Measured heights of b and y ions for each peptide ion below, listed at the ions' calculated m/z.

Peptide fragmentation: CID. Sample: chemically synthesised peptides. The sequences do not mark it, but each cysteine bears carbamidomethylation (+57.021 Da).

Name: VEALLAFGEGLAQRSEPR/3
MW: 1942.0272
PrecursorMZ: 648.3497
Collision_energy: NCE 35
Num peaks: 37
201.111 4 y3++
229.118 11 b2
272.172 5 y2
300.155 13 b3
322.677 2 y5++
386.707 6 y6++
401.214 2 y3
413.239 10 b4
422.225 11 y7++
488.246 6 y4
507.278 10 y9++
526.324 18 b5
571.799 13 y10++
597.361 23 b6
600.310 48 y11++
644.347 1 y5
673.844 46 y12++
709.363 75 y13++
728.401 11 b14++
744.429 15 b7
765.905 100 y14++
772.406 7 y6
801.451 11 b8
822.447 42 y15++
836.439 6 b16++
843.443 9 y7
857.965 78 y16++
922.487 16 y17++
930.493 3 b9
956.527 2 y8
987.515 4 b10
1013.549 1 y9
1100.599 4 b11
1142.591 1 y10
1171.636 1 b12
1199.613 1 y11
1299.694 1 b13

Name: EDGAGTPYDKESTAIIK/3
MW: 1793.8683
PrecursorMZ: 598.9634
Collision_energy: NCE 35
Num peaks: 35
187.144 1 y3++
245.077 2 b2
260.197 2 y2
273.186 1 y5++
302.098 1 b3
316.703 1 y6++
373.135 3 b4
373.281 3 y3
381.224 1 y7++
430.157 3 b5
444.318 3 y4
445.271 5 y8++
502.785 4 y9++
517.725 3 b10++
531.205 1 b6
545.366 6 y5
582.246 1 b11++
625.762 1 b12++
628.257 1 b7
632.843 92 y11++
676.286 1 b13++
683.367 26 y12++
711.805 100 b14++
711.877 100 y13++
747.396 5 y14++
761.440 2 y7
768.347 1 b15++
775.907 31 y15++
791.321 1 b8
833.420 2 y16++
889.535 1 y8
906.348 1 b9
1004.562 1 y9
1034.443 1 b10
1163.485 1 b11

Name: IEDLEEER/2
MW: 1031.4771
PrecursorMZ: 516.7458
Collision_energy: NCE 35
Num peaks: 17
175.119 6 y1
243.134 30 b2
281.627 1 y4++
304.162 7 y2
338.169 1 y5++
358.161 15 b3
395.682 1 y6++
433.204 13 y3
460.204 8 y7++
471.245 10 b4
562.247 22 y4
600.288 6 b5
675.331 14 y5
729.330 5 b6
790.358 100 y6
858.373 4 b7
919.400 11 y7

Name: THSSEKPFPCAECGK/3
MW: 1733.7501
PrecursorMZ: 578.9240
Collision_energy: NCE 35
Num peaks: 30
204.134 1 y2
207.093 1 b4++
239.114 13 b2
326.146 3 b3
364.165 4 y3
384.188 1 b7++
411.168 14 y7++
413.178 1 b4
457.722 5 b8++
484.702 1 y8++
493.208 1 y4
506.248 1 b9++
533.228 4 y9++
542.221 3 b5
564.245 6 y5
597.276 3 y10++
621.782 1 b11++
661.797 2 y11++
670.315 2 b6
686.304 1 b12++
705.313 20 y12++
724.275 2 y6
748.829 100 y13++
794.830 1 b14++
817.359 1 y14++
821.328 12 y7
914.437 3 b8
968.396 1 y8
1065.449 6 y9
1193.544 1 y10

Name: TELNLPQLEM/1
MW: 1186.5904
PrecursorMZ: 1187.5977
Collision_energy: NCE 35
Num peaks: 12
392.185 1 y3
458.225 1 b4
520.244 1 y4
571.309 5 b5
617.296 100 y5
668.361 1 b6
730.380 12 y6
796.420 8 b7
844.423 3 y7
909.504 30 b8
957.507 8 y8
1038.547 45 b9

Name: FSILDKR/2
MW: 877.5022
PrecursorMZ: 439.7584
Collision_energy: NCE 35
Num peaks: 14
175.119 9 y1
235.108 11 b2
266.166 1 y4++
303.214 100 y2
322.708 35 y5++
348.192 5 b3
366.224 27 y6++
418.241 20 y3
461.276 3 b4
531.325 40 y4
576.303 35 b5
644.409 30 y5
704.398 1 b6
731.441 9 y6

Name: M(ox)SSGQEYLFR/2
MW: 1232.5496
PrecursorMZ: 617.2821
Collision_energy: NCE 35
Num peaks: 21
175.119 6 y1
235.075 40 b2
322.107 75 b3
322.187 75 y2
379.128 5 b4
428.222 1 y6++
435.271 70 y3
456.732 2 y7++
500.248 9 y8++
507.187 14 b5
543.764 3 y9++
598.335 62 y4
636.229 13 b6
727.377 44 y5
799.293 17 b7
855.436 22 y6
912.377 100 b8
912.457 100 y7
999.489 85 y8
1059.445 23 b9
1086.521 13 y9

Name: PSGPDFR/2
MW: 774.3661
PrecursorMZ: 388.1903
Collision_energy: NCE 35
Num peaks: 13
175.119 2 y1
185.092 9 b2
242.114 3 b3
267.637 1 y4++
296.148 1 y5++
322.187 100 y2
339.166 2 b4
437.214 1 y3
454.193 76 b5
534.267 5 y4
591.289 30 y5
601.262 1 b6
678.321 19 y6

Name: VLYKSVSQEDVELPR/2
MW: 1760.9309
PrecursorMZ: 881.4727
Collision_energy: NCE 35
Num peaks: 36
272.172 9 y2
376.223 5 b3
385.256 15 y3
429.222 1 y7++
453.258 1 b8++
493.251 1 y8++
504.318 5 b4
514.298 14 y4
575.293 1 b10++
586.301 1 y10++
591.350 11 b5
613.367 37 y5
624.827 1 b11++
629.817 1 y11++
689.348 1 b12++
690.419 17 b6
693.865 36 y12++
728.394 17 y6
775.396 46 y13++
777.451 6 b7
794.417 1 b14++
831.938 7 y14++
857.436 22 y7
905.509 5 b8
985.495 17 y8
1034.552 4 b9
1072.527 87 y9
1149.579 21 b10
1171.595 34 y10
1248.647 8 b11
1258.627 100 y11
1377.690 14 b12
1386.722 10 y12
1490.774 15 b13
1549.786 4 y13
1587.826 1 b14